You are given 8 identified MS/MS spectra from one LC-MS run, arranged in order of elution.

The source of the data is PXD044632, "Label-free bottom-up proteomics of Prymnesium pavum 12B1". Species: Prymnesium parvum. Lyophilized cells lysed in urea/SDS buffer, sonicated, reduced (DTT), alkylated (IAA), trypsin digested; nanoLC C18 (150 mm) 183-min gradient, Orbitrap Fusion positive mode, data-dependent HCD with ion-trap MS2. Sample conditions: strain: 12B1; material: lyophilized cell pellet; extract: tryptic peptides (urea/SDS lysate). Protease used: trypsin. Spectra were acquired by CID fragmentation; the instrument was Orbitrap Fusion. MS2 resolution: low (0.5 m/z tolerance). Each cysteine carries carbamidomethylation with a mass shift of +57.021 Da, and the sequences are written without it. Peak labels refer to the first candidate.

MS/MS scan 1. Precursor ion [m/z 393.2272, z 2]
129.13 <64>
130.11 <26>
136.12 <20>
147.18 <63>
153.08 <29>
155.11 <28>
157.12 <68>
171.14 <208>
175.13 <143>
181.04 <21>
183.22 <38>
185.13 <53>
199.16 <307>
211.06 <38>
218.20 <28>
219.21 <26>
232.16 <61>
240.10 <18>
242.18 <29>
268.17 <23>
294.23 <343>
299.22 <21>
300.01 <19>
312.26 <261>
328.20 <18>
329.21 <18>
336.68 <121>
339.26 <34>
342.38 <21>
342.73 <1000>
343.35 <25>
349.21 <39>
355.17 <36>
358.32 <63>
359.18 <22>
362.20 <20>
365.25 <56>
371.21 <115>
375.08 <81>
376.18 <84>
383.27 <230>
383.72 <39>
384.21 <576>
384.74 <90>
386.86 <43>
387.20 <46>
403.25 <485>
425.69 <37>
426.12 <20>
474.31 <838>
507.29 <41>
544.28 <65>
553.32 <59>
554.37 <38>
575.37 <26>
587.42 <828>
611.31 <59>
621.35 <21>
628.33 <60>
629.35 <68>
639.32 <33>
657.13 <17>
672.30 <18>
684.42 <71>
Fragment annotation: 147.18 [y1 +K] | 218.20 [y2 +A] | 403.25 [y4 +GQ] | 474.31 [y5 +A] | 587.42 [y6 +I] | 684.42 [y7 +P] | 342.73 [y7++] | 199.16 [b2 +TP] | 312.26 [b3 +I] | 383.27 [b4 +A] | 639.32 [b7 +GQA] | 129.13 [y1-H2O] | 328.20 [y3-H2O] | 181.04 [b2-H2O] | 365.25 [b4-H2O] | 621.35 [b7-H2O] | 171.14 [a2] | 294.23 [b3-H2O or y6++] | 384.21 [p-H2O++]
Matches:
1. TPIAGQAK, 0.99
Mods: none; Calculated mass: 784.4443 Da; Intensity explained: 73%

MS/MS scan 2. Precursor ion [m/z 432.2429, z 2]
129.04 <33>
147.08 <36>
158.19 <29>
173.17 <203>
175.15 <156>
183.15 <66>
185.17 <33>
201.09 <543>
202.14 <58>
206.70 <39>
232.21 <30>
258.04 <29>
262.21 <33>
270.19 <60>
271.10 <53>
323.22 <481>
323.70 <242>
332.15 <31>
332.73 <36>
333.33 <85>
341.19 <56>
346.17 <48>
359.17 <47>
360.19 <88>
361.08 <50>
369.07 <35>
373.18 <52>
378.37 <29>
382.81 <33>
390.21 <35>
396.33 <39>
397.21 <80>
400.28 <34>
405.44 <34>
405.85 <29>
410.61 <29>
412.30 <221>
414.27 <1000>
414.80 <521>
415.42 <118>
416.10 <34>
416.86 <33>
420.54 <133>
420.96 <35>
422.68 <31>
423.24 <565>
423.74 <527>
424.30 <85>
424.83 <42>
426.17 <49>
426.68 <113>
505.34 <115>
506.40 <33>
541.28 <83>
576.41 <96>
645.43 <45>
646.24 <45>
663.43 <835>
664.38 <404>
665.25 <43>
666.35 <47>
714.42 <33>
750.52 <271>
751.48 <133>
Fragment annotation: 147.08 [y1 +K] | 333.33 [y3 +SV] | 505.34 [y5 +AT] | 576.41 [y6 +A] | 663.43 [y7 +S] | 750.52 [y8 +S] | 201.09 [b2 +IS] | 359.17 [b4 +SA] | 645.43 [y7-H2O] | 183.15 [b2-H2O] | 270.19 [b3-H2O] | 341.19 [b4-H2O] | 412.30 [b5-H2O] | 173.17 [a2] | 423.24 [p-H2O++] | 506.40 [y5 isotope] | 664.38 [y7 isotope] | 751.48 [y8 isotope]
Matches:
1. ISSAATSVK, 0.99
Mods: none; Calculated mass: 862.4760 Da; Intensity explained: 44%

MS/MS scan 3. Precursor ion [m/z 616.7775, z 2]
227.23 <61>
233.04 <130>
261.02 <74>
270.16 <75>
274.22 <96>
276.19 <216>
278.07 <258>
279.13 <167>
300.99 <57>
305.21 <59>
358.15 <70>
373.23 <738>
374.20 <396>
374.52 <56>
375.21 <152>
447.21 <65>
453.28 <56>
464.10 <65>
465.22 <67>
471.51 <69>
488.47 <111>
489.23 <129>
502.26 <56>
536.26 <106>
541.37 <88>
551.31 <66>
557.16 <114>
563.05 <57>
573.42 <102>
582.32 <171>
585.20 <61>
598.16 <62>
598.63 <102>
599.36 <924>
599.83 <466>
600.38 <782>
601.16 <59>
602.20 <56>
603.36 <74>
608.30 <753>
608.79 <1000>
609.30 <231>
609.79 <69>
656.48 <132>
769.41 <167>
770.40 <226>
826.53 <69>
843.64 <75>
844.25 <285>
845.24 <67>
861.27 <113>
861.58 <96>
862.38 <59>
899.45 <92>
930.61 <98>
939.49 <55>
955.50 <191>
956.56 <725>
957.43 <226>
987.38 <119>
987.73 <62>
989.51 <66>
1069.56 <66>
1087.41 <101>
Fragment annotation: 276.19 [y2 +EK] | 373.23 [y3 +P] | 541.37 [y5 +PA] | 769.41 [y8 +NGG] | 955.50 [y10 +GE] | 278.07 [b2 +YN] | 464.10 [b4 +GE] | 957.43 [b10] | 261.02 [b2-NH3] | 447.21 [b4-NH3] | 939.49 [b10-H2O]
Matches:
1. YNGENGGPAPEK, 0.99
Mods: none; Calculated mass: 1231.5469 Da; Intensity explained: 18%

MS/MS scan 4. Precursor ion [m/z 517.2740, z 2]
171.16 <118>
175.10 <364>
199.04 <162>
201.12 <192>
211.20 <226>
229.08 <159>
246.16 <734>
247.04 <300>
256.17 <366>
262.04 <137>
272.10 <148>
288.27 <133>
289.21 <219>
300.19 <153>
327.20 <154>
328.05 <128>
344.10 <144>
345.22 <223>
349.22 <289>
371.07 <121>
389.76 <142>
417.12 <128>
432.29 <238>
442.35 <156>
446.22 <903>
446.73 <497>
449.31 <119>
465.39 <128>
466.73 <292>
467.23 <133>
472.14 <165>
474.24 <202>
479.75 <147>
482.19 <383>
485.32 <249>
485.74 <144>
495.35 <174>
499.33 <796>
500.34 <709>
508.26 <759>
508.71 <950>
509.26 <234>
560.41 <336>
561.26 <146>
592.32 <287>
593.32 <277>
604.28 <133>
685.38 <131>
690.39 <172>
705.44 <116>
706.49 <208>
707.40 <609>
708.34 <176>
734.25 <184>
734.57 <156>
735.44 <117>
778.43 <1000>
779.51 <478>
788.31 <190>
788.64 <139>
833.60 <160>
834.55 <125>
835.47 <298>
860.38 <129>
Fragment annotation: 175.10 [y1 +R] | 246.16 [y2 +A] | 345.22 [y3 +V] | 432.29 [y4 +S] | 560.41 [y5 +Q] | 707.40 [y6 +M(+15.99)] | 778.43 [y7 +A] | 389.76 [y7++] | 446.22 [y8++ +I] | 256.17 [b3 +AAI] | 327.20 [b4 +A] | 474.24 [b5 +M(+15.99)] | 508.26 [p-H2O++] | 561.26 [y5 isotope] | 708.34 [y6 isotope] | 779.51 [y7 isotope]
Matches:
1. AAIAM(+15.99)QSVAR, 0.99
Mods: oxidation on M5; Calculated mass: 1032.5386 Da; Intensity explained: 39%

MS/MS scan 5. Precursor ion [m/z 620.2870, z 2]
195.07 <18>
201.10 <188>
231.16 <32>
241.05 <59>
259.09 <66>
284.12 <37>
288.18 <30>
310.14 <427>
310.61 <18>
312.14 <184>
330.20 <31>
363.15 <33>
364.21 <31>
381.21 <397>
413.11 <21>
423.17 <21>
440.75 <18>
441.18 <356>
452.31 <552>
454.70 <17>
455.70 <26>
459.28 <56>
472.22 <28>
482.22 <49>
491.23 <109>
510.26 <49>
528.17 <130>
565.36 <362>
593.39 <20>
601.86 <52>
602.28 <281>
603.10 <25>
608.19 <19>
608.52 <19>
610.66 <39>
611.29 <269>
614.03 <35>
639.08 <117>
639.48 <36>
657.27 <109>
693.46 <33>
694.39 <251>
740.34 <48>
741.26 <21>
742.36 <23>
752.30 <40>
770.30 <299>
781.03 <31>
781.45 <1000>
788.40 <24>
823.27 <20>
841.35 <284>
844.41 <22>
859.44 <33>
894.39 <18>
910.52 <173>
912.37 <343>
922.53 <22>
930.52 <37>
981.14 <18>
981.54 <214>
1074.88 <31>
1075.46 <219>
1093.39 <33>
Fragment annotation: 310.14 [y2 +YK] | 381.21 [y3 +A] | 452.31 [y4 +A] | 565.36 [y5 +I] | 694.39 [y6 +E] | 781.45 [y7 +S] | 910.52 [y8 +E] | 981.54 [y9 +A] | 491.23 [y9++] | 259.09 [b2 +EE] | 330.20 [b3 +A] | 459.28 [b4 +E] | 788.40 [b7 +SEI] | 859.44 [b8 +A] | 930.52 [b9 +A] | 363.15 [y3-H2O] | 241.05 [b2-H2O] | 312.14 [b3-H2O] | 441.18 [b4-H2O] | 528.17 [b5-H2O] | 657.27 [b6-H2O] | 770.30 [b7-H2O] | 841.35 [b8-H2O] | 912.37 [b9-H2O] | 1075.46 [b10-H2O] | 231.16 [a2] | 611.29 [p-H2O++]
Matches:
1. EEAESEIAAYK, 0.99
Mods: none; Calculated mass: 1238.5667 Da; Intensity explained: 80%

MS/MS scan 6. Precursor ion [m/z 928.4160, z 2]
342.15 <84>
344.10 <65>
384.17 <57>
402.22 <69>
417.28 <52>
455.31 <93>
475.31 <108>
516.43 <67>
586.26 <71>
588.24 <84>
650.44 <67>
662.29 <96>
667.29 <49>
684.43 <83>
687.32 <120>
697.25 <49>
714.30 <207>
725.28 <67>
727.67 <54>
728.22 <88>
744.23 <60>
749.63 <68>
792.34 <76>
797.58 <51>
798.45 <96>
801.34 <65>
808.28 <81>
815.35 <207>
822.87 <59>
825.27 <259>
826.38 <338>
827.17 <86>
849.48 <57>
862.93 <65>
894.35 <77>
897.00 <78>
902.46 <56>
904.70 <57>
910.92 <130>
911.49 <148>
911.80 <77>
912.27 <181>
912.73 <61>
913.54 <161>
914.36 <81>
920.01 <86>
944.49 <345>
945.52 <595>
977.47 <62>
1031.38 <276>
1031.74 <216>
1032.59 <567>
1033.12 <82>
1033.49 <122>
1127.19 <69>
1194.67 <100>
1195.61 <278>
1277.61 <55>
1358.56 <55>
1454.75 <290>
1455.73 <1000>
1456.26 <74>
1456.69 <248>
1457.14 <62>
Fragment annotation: 417.28 [y3 +IER] | 944.49 [y8] | 1031.38 [y9 +S] | 1194.67 [y10 +Y] | 1454.75 [y12 +PY] | 402.22 [b4] | 662.29 [b6 +PY] | 825.27 [b7 +Y] | 912.27 [b8 +S] | 384.17 [b4-H2O] | 808.28 [b7-NH3] | 894.35 [b8-H2O] | 728.22 [y12++ or y6-H2O]
Matches:
1. GSEQPYYSPTDDVIER, 0.90
Mods: none; Calculated mass: 1854.8272 Da; Intensity explained: 22%

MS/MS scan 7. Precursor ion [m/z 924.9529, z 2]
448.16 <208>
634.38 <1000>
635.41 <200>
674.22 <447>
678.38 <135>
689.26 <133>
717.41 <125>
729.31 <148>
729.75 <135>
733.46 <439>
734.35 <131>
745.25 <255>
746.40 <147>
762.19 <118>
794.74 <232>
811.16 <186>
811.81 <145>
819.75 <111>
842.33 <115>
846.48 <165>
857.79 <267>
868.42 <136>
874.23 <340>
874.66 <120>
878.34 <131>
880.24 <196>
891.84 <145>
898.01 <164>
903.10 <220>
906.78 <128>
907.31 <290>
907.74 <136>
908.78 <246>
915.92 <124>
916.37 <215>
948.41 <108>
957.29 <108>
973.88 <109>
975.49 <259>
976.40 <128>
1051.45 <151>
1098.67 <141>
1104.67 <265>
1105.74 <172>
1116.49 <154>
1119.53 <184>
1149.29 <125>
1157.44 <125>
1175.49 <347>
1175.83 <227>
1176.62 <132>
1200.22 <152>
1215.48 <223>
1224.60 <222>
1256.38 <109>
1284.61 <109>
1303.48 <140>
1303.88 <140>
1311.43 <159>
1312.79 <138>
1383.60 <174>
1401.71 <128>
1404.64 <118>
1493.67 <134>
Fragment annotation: 448.16 [y4] | 634.38 [y6 +SV] | 733.46 [y7 +V] | 846.48 [y8 +I] | 975.49 [y9 +E] | 1104.67 [y10 +E] | 1175.49 [y11 +A] | 1303.48 [y12 +Q] | 1404.64 [y13 +T] | 868.42 [y16++ +DES] | 674.22 [b6] | 745.25 [b7 +A] | 874.23 [b8 +E] | 1116.49 [b10 +EI] | 1215.48 [b11 +V] | 1401.71 [b13 +SV] | 1284.61 [b12-H2O] | 1383.60 [b13-H2O] | 717.41 [a7] | 915.92 [p-H2O++] | 635.41 [y6 isotope] | 734.35 [y7 isotope] | 746.40 [b7 isotope] | 976.40 [y9 isotope] | 1105.74 [y10 isotope]
Matches:
1. LDESTQAEEIVSVTEAK, 0.99
Mods: none; Calculated mass: 1847.9000 Da; Intensity explained: 49%

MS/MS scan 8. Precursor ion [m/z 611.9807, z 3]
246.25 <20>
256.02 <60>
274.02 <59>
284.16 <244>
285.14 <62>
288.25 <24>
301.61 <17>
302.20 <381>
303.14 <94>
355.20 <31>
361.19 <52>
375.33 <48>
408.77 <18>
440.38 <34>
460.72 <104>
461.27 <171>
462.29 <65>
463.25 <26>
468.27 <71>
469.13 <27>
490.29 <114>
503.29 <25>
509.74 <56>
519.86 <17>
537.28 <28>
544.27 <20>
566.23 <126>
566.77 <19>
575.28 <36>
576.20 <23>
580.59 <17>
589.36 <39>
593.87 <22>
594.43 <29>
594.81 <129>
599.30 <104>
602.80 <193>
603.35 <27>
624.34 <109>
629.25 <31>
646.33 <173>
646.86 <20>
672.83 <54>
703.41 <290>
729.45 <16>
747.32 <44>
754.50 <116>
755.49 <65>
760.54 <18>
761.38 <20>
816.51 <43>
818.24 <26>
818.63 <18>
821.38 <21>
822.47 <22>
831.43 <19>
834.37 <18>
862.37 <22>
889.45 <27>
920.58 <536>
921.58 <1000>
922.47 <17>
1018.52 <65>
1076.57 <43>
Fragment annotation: 288.25 [y2 +LR] | 375.33 [y3 +S] | 490.29 [y4 +D] | 589.36 [y5 +V] | 646.33 [y6 +G] | 703.41 [y7 +G] | 816.51 [y8 +L] | 544.27 [y11++ +AAE] | 503.29 [b6] | 747.32 [b8 +ML] | 889.45 [b10 +AA] | 1018.52 [b11 +E] | 509.74 [b11++] | 566.23 [b12++ +L] | 594.81 [b13++ +G] | 672.83 [b15++ +GV]
Matches:
1. TAATSAMLAAELGGVDSLR, 0.90
Mods: none; Calculated mass: 1832.9302 Da; Intensity explained: 23%